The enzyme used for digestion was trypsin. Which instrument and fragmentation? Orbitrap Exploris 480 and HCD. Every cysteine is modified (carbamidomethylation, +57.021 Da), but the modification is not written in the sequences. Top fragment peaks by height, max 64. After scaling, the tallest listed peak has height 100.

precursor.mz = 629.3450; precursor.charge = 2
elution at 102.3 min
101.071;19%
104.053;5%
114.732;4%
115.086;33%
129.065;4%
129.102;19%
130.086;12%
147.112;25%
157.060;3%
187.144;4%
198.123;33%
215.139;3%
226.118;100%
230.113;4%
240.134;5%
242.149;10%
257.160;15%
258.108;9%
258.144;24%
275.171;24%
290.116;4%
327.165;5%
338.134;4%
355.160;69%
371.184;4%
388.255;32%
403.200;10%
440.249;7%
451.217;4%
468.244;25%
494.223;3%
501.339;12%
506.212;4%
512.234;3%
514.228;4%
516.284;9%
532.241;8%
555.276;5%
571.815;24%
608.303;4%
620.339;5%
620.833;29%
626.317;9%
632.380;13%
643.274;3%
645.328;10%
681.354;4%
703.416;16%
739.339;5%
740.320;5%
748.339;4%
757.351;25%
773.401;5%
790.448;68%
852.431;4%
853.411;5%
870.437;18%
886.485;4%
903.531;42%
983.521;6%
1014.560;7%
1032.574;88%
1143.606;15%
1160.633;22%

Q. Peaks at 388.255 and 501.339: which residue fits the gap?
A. Difference 113.084, in line with leucine or isoleucine (L/I) (residue mass 113.084).

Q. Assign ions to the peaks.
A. 147.112 [y1], 275.171 [y2], 388.255 [y3], 501.339 [y4], 632.380 [y5], 703.416 [y6], 790.448 [y7], 903.531 [y8], 1032.574 [y9], 1160.633 [y10], 226.118 [b2], 355.160 [b3], 468.244 [b4], 555.276 [b5], 626.317 [b6], 757.351 [b7], 870.437 [b8], 983.521 [b9], 129.102 [y1-H2O], 130.086 [y1-NH3], 257.160 [y2-H2O], 258.144 [y2-NH3], 1014.560 [y9-H2O], 1143.606 [y10-NH3], 571.815 [y10-H2O(2+)], 338.134 [b3-NH3], 451.217 [b4-NH3], 608.303 [b6-H2O], 739.339 [b7-H2O], 740.320 [b7-NH3], 852.431 [b8-H2O], 853.411 [b8-NH3], 198.123 [a2], 327.165 [a3], 440.249 [a4], 620.339 [precursor-H2O(2+)], 620.833 [precursor-NH3(2+)], 230.113 [internal QE-CO], 242.149 [internal LQ], 258.108 [internal QE], 290.116 [internal SAM], 403.200 [internal ISAM], 101.071 [Imm-Q], 104.053 [Imm-M]

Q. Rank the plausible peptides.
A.
1. PQEISAMILQK: 99%

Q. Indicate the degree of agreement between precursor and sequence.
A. Error in ppm: -3.5 (calculated m/z 629.3472).